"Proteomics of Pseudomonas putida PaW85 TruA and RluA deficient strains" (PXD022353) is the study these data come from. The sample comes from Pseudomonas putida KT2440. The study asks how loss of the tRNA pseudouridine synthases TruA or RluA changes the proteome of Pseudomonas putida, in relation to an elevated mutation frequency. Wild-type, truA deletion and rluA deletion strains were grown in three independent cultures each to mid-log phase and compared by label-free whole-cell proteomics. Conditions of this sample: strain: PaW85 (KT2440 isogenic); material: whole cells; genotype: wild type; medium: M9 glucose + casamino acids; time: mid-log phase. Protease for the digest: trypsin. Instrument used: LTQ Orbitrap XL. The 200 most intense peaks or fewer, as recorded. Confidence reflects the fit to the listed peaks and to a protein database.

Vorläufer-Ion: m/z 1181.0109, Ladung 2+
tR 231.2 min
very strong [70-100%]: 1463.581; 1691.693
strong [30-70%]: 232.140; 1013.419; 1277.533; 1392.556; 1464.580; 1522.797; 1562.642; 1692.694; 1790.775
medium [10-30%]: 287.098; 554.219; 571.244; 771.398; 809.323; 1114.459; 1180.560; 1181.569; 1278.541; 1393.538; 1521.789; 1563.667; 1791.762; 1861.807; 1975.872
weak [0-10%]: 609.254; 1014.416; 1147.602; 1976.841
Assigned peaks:
232.140	y2 +GR
609.254	y5 +MMD
809.323	y7 +AE
1013.419	y9 +GF
1114.459	y10 +T
1277.533	y11 +Y
1392.556	y12 +D
1463.581	y13 +A
1562.642	y14 +V
1691.693	y15 +E
1790.775	y16 +V
1861.807	y17 +A
1975.872	y18 +N
287.098	b3 +DNG
571.244	b6 +VNA
554.219	b6-NH3
1014.416	y9 iso1
1278.541	y11 iso1
1464.580	y13 iso1
1692.694	y15 iso1
Proposed sequence: DNGVNAVEVADYTGFAEMMDGR
ID confidence: 99%
Backbone bonds with an ion: 14 of 21
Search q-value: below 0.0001
Stretches of unproven order: D1-G3, G14-F15, A16-E17, M18-D20, G21-R22